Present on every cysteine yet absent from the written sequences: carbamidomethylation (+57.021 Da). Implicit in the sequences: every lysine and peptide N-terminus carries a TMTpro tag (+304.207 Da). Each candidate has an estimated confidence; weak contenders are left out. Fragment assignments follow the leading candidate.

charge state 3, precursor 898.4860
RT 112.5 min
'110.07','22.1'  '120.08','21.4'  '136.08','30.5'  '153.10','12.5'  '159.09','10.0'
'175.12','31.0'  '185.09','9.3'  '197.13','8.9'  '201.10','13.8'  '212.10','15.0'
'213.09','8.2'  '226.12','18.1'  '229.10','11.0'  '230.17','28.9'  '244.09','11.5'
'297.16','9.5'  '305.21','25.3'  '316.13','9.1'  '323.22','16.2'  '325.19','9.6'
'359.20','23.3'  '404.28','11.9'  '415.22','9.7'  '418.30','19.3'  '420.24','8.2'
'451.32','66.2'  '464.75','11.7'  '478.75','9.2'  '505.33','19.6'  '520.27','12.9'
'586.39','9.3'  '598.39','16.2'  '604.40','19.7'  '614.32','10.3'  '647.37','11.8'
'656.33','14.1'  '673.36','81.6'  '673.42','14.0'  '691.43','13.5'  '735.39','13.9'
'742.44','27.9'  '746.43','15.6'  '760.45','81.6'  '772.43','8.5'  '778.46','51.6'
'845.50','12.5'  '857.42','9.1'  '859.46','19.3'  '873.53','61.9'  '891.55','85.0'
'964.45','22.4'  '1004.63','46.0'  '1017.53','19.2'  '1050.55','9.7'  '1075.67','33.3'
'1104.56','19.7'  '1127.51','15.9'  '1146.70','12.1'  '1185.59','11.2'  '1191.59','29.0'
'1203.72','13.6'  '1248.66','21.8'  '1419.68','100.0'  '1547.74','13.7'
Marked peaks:
175.12  y1 +R
673.36  y6
772.43  y7 +V
859.46  y8 +S
1017.53  y10 +SA
1104.56  y11 +S
1191.59  y12 +S
1419.68  y14 +PM
1547.74  y16 +GA
418.30  b1 +L
505.33  b2 +S
604.40  b3 +V
691.43  b4 +S
778.46  b5 +S
891.55  b6 +L
1004.63  b7 +L
1075.67  b8 +A
1146.70  b9 +A
1203.72  b10 +G
656.33  y6-NH3
586.39  b3-H2O
673.42  b4-H2O
760.45  b5-H2O
873.53  b6-H2O
197.13  internal-VP
201.10  internal-PM-CO
212.10  internal-PN
226.12  internal-GAP
229.10  internal-PM
297.16  internal-AGAP
316.13  internal-PMS
325.19  internal-PNL
305.21  tag ion
Interpretation: LSVSSLLAAGAPMSSSASVPNLSSR, secure
Mods: only the fixed ones; Elemental formula: C108[13C]7H198N30[15N]2O39S; Calculated mass: 2692.4390 Da; Precursor error: -1.1 ppm; Share of listed intensity explained: 64%; Bond coverage: 18 of 24; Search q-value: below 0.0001; Protein's organism: Mus musculus; Order not shown by the fragments: P12-M13, S16-A17, P20-S24

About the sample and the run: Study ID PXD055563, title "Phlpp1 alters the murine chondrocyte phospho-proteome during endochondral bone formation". The sample was prepared from Mus musculus. Protease for the digest: trypsin. Acquisition instrument: Orbitrap Fusion Lumos.